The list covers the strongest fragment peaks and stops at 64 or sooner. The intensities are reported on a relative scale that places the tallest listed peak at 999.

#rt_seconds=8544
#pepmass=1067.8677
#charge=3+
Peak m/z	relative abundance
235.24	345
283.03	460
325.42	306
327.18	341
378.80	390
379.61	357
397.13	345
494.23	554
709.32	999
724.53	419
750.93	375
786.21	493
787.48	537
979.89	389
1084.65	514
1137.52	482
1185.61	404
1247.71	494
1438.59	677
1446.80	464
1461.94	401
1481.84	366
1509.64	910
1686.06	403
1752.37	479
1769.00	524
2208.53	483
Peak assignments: 494.23 is y4, 709.32 is y6, 787.48 is b7, 1084.65 is b10, 1137.52 is y10, 1247.71 is b11, 1438.59 is y13, 1446.80 is b13, 1509.64 is y14
Candidate sequences:
1. GFSLLLRPTVYAQFVAGEDEGEISQSMEK (90%)
Modified residues: none; Chemical formula: C142H221N35O47S; Calculated mass: 3200.5700 Da; Precursor error: +3.5 ppm; Matched intensity: 44%; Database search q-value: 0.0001; Taxon: Sparus aurata; Order taken from the database: G1-R7, P8-V10, A12-Q13, F14-V15, G17-D19, E20-I23, S24-Q25, S26-K29

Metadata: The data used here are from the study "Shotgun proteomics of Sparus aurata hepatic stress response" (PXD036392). This sample is of Sparus aurata origin. Recorded for this sample: material: liver; trial: hypoxia; time: 48 h. The proteins had been digested by trypsin. Mass spectrometer used: Q Exactive.